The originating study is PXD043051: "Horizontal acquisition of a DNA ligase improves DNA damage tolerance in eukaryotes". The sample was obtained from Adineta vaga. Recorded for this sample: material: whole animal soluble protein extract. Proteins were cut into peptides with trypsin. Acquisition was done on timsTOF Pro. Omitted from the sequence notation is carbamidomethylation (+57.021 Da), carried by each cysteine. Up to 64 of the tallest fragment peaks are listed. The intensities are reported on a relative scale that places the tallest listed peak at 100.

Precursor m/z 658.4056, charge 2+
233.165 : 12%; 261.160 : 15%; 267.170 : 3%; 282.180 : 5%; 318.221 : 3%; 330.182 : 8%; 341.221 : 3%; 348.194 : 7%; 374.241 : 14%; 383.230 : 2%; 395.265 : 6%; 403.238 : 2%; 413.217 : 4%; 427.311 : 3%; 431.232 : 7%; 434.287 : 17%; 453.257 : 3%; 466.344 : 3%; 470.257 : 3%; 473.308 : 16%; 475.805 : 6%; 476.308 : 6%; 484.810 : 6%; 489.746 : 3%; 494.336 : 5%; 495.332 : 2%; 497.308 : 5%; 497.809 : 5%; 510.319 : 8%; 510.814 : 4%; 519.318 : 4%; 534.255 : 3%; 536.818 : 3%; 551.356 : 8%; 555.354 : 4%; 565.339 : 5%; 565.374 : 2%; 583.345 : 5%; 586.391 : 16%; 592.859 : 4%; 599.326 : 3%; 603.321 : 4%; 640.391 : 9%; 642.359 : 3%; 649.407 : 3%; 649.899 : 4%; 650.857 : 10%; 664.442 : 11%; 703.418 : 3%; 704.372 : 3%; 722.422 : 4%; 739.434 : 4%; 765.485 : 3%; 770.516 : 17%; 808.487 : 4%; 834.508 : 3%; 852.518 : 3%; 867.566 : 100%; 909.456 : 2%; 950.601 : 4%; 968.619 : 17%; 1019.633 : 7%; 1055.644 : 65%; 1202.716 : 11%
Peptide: IFSTPLALVGLGK (0.99)
Matched intensity: 73%
Backbone bonds with an ion: 8 of 12
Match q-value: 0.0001
Precursor neutral mass: 1314.797 Da
Peak identities: a2 (233.165) | b2 (261.160) | PLA internal (282.180) | b3-H2O (330.182) | ALVG internal (341.221) | b3 (348.194) | y4 (374.241) | TPLA internal (383.230) | PLAL internal (395.265) | b4-H2O (431.232) | y9++ (434.287) | y5 (473.308) | y10-H2O++ (475.805) | y10-H2O++ 13C (476.308) | y10++ (484.810) | PLALV internal (494.336) | y11-H2O++ (519.318) | PLALVG internal (551.356) | y6 (586.391) | y12-H2O++ (592.859) | prec-H2O++ (649.407) | prec-NH3++ (649.899) | y8 (770.516) | y9 (867.566) | y10-H2O (950.601) | y10 (968.619) | y11 (1055.644) | y12 (1202.716)